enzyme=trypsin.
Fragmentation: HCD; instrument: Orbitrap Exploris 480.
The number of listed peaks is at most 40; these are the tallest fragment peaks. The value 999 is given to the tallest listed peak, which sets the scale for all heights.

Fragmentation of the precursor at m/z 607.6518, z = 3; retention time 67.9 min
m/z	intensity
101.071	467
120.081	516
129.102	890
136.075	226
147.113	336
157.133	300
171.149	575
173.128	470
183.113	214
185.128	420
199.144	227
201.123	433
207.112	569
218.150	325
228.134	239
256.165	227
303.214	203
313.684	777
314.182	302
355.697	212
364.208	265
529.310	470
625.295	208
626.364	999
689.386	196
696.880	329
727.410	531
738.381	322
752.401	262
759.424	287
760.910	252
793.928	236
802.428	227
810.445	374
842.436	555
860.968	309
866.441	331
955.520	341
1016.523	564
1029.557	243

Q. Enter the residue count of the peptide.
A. Number of residues: 15.

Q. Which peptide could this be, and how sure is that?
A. SFKDFLQLDTPPEKR 0.90

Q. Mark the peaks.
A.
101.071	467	Imm-Q
120.081	516	Imm-F
129.102	890	none
136.075	226	none
147.113	336	none
157.133	300	none
171.149	575	none
173.128	470	none
183.113	214	none
185.128	420	none
199.144	227	none
201.123	433	none
207.112	569	a2
218.150	325	none
228.134	239	none
256.165	227	none
303.214	203	y2
313.684	777	y5(2+)
314.182	302	none
355.697	212	y6-17(2+)
364.208	265	y6(2+)
529.310	470	y4
625.295	208	b5
626.364	999	y5
689.386	196	none
696.880	329	none
727.410	531	y6
738.381	322	b6
752.401	262	none
759.424	287	none
760.910	252	none
793.928	236	y13(2+)
802.428	227	none
810.445	374	none
842.436	555	y7
860.968	309	none
866.441	331	b7
955.520	341	y8
1016.523	564	none
1029.557	243	none

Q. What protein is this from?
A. DNA-directed RNA polymerase subunit beta (rpoB, A0A4Q5HJ40, Bacteroides intestinalis), residues 31 to 45.

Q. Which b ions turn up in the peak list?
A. b5, b6 and b7.

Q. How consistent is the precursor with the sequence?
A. The error is -7.3 ppm, given a calculated m/z of 607.6562.

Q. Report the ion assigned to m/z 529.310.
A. Ion: y4. m/z: 529.310. Corresponds to the last 4 residues (PEKR), charge 1+.